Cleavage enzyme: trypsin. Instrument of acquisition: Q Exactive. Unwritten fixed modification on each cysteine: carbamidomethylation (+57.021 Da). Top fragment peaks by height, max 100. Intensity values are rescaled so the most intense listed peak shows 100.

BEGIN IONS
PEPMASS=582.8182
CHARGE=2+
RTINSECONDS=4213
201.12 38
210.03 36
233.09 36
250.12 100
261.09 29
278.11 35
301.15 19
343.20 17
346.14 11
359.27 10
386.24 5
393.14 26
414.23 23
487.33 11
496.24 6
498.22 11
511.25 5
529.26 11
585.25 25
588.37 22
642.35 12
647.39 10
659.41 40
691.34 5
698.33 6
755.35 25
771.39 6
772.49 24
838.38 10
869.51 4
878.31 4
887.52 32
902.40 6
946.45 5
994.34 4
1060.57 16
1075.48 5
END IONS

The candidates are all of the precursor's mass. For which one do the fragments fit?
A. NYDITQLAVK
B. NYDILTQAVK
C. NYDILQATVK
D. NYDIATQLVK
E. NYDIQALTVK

NYDIATQLVK, option D.

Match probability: 0.99
Peak labels: a2 = 250.12, b2-NH3 = 261.09, b2 = 278.11, internal ATQ = 301.15, internal TQL = 343.20, y3 = 359.27, b3 = 393.14, internal IATQ = 414.23, y4 = 487.33, y5 = 588.37, y6 = 659.41, y7 = 772.49, y8-H2O = 869.51, y8 = 887.52